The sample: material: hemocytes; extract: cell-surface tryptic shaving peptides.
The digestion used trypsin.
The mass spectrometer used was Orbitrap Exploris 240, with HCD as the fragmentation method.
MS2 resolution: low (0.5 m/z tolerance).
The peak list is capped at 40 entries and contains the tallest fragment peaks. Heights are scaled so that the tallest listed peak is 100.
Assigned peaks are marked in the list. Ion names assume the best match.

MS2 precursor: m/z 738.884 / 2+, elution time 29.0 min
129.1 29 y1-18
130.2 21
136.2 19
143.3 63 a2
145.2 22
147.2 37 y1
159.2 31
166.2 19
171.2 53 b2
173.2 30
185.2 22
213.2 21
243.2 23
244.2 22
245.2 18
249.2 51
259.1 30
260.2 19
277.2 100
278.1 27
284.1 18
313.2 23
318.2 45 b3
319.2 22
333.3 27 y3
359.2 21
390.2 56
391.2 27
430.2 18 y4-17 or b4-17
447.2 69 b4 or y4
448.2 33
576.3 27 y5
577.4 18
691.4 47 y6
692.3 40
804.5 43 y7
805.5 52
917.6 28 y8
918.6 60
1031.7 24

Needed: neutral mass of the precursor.
M = (m/z − 1.00728) × 2 = 1475.753 Da.

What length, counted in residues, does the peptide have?
13 residues in total.

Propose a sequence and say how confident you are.
AVM[+15.9949]ELLIDENSVK
Estimated probability: 0.99

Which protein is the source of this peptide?
Odorant binding protein 14 precursor (Obp14, A0A8U0WQC3), residues 86 to 98.

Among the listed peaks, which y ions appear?
y1, y3, y5, y6, y7 and y8.